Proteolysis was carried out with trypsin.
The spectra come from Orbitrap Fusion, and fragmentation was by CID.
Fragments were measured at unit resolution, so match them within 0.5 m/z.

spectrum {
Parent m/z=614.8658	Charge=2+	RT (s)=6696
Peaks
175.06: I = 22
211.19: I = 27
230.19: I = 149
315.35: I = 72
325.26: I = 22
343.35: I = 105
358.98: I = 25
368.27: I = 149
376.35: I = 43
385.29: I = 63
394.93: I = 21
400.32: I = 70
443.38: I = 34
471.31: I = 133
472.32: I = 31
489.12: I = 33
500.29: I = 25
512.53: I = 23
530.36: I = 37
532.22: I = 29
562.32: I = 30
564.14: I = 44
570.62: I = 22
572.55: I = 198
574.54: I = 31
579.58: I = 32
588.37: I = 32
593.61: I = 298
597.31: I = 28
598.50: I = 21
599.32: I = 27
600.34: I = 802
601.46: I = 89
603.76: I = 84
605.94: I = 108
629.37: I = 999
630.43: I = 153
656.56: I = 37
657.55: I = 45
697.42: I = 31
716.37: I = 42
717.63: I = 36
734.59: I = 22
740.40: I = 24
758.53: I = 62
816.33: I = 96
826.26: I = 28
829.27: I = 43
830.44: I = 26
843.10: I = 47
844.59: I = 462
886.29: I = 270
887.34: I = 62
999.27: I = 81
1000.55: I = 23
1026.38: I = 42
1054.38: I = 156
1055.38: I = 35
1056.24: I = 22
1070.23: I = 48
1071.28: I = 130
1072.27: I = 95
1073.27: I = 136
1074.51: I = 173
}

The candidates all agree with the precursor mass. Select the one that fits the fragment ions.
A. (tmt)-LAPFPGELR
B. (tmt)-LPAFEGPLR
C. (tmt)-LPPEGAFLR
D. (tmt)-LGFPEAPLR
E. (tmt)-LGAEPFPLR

E.

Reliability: almost certain, 99%
Peak annotations: 175.06 -> y1 | 385.29 -> y3 | 532.22 -> y4 | 629.37 -> y5 | 758.53 -> y6 | 343.35 -> b1 | 400.32 -> b2 | 471.31 -> b3 | 600.34 -> b4 | 697.42 -> b5 | 844.59 -> b6 | 368.27 -> y3-NH3 | 740.40 -> y6-H2O | 443.38 -> a3 | 605.94 -> prec-H2O++ | 472.32 -> b3 iso1 | 601.46 -> b4 iso1 | 630.43 -> y5 iso1